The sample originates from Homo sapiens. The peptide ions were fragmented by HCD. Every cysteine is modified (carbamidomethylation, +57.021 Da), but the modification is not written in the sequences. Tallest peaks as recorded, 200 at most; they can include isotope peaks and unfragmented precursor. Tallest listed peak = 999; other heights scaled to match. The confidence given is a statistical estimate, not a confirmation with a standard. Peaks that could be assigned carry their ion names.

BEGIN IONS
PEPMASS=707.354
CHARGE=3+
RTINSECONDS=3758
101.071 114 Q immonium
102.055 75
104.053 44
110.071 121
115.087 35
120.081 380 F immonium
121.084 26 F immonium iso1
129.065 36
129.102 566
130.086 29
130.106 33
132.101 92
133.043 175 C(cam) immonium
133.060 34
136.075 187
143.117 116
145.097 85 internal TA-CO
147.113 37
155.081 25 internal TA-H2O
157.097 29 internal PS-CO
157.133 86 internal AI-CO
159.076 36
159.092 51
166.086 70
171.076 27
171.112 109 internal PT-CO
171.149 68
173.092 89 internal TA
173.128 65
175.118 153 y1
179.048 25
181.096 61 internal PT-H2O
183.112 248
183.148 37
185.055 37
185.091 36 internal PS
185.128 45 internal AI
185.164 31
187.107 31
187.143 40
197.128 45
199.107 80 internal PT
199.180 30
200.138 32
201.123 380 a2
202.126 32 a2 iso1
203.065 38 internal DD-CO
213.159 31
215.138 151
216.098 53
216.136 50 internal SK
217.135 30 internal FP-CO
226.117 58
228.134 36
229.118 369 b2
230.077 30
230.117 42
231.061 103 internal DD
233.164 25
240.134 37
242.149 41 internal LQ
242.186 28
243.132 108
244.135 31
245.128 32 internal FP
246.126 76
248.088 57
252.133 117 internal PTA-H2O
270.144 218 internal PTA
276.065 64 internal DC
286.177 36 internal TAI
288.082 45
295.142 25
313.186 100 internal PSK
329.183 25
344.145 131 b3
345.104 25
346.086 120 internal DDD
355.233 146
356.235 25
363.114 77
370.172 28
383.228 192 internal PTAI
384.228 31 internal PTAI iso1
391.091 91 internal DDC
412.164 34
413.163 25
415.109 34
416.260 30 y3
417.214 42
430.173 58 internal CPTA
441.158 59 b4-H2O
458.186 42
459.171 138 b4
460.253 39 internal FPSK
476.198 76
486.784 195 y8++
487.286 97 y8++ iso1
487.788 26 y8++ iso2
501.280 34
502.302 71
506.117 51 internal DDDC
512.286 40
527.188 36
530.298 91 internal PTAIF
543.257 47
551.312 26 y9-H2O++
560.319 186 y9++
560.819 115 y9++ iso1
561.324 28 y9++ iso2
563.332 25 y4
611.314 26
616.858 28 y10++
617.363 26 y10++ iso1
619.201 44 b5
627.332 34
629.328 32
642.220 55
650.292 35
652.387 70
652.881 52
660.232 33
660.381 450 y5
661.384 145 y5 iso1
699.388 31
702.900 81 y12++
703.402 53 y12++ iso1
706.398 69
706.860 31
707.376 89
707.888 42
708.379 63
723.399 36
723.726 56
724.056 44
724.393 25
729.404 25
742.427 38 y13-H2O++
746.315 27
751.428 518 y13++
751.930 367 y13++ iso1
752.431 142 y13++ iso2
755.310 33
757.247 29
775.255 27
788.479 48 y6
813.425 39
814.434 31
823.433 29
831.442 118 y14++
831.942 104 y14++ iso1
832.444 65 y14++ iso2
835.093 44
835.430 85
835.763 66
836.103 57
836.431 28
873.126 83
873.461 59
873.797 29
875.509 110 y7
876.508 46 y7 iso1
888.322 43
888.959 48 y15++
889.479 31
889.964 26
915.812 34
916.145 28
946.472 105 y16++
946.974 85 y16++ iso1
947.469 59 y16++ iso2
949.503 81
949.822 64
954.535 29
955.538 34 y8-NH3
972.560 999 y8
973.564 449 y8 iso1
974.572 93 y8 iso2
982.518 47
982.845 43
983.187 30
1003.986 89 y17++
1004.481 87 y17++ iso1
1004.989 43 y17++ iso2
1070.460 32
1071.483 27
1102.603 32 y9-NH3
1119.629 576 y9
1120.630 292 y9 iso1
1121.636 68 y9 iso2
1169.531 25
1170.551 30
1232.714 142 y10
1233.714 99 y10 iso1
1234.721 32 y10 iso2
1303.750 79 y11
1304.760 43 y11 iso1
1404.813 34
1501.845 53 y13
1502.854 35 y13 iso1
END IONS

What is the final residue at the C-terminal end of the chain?
Arginine (R)

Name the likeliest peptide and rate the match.
LDDDCPTAIFPSKPFLQR
Certainty: 99%
Alternatives: none in contention

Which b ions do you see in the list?
b2, b3, b4 and b5.

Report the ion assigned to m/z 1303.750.
m/z 1303.750 is due to y11, that is, the last 11 residues (AIFPSKPFLQR), charge 1+.

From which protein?
Choline transporter-like protein 5 (SLC44A5, Q8NCS7), residues 164 to 181.